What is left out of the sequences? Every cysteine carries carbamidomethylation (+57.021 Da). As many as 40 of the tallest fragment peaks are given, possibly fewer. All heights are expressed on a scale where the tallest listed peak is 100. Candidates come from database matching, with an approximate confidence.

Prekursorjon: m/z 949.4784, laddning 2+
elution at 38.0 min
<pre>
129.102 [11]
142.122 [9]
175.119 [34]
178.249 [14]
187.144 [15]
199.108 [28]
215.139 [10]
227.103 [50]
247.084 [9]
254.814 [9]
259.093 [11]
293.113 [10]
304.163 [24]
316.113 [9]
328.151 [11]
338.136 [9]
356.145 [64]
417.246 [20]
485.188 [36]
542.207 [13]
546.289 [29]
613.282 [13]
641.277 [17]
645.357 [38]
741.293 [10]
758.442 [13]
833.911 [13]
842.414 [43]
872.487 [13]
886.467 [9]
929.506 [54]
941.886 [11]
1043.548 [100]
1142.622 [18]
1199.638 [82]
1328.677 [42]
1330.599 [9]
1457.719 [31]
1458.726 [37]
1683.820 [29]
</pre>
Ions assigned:
175.119  y1 +R
304.163  y2 +E
417.246  y3 +I
546.289  y4 +E
645.357  y5 +V
758.442  y6 +I
872.487  y7 +N
929.506  y8 +G
1043.548  y9 +N
1142.622  y10 +V
1199.638  y11 +G
1328.677  y12 +E
1457.719  y13 +E
1683.820  y15 +PE
842.414  y15^2
215.139  b2 +LT
187.144  a2
199.108  internal TP
227.103  internal PE
259.093  internal EE
316.113  internal EEG
328.151  internal TPE
338.136  internal PEE-18
356.145  internal PEE
485.188  internal PEEE
542.207  internal PEEEG
641.277  internal PEEEGV
1458.726  y13 13C
Proposed peptide: LTPEEEGVNGNIVEIER
Posterior probability: 99%
Modified residues: none
Molecular formula: C80H132N22O31
Calculated mass: 1896.9429 Da
Precursor error: -0.3 ppm
Intensity explained: 87%
Cleavages seen: 14 of 16
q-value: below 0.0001
Measured neutral mass: 1896.942 Da
Order taken from the database: L1-T2, P3-E4

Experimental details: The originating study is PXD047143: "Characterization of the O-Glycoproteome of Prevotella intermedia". The sample comes from Prevotella intermedia ATCC 25611 = DSM 20706. Conditions of this sample: strain: ATCC 25611. Proteins were proteolysed with trypsin. Spectra were acquired on Orbitrap Fusion Lumos.